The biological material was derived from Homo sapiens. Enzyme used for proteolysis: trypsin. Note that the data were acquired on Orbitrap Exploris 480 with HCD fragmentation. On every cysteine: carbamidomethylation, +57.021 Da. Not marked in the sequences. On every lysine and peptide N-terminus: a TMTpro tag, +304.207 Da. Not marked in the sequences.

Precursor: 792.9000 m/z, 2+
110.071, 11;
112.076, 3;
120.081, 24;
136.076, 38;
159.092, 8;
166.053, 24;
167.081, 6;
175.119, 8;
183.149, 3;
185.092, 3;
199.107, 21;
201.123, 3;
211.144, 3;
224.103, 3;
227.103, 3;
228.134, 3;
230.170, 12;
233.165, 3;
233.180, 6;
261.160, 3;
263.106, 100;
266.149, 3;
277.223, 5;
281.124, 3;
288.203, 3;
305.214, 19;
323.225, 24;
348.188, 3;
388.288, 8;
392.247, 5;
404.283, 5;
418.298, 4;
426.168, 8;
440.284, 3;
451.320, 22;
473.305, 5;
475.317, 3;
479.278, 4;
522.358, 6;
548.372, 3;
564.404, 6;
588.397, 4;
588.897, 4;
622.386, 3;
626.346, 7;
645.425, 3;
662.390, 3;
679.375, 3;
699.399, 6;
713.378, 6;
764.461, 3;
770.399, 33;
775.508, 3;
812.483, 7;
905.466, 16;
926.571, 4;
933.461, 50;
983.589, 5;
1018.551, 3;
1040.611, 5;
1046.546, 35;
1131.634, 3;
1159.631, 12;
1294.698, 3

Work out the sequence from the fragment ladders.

The precursor ion at m/z 792.9000 carries charge 2+, so its neutral mass is 1583.785 Da.

Stepping through the y ions from the C-terminus, beginning from water plus a proton (19.018):
y1 166.053: +147.035 = M(+15.99)
y2 263.106: +97.053 = P
y3 426.168: +163.062 = Y
From the final y ion to the whole peptide (MH+): 1158.62 = a gap of unknown composition

b ladder, starting at 1.007 for a proton, read from the N-terminus:
b1 392.247: +391.240 = S with the terminal +304.21
b2 479.278: +87.031 = S
b3 626.346: +147.068 = F
b4 713.378: +87.032 = S
b5 770.399: +57.021 = G
b6 933.461: +163.062 = Y
b7 1046.546: +113.085 = L/I
b8 1159.631: +113.085 = L/I
Final b -> MH+ less water: 407.15 = a gap of unknown composition

The peptide that matches is SSFSGYLLYPM(ox), with a calculated mass of 1583.787 Da. The mass differences alone cannot distinguish L from I.

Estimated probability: 95%
Fragment assignments:
- 120.081: F immonium
- 136.076: Y immonium
- 166.053: y1
- 199.107: y2-CH4SO
- 263.106: y2
- 305.214: intact tag
- 392.247: b1
- 426.168: y3
- 479.278: b2
- 626.346: b3
- 713.378: b4
- 770.399: b5
- 905.466: a6
- 933.461: b6
- 1018.551: a7
- 1046.546: b7
- 1131.634: a8
- 1159.631: b8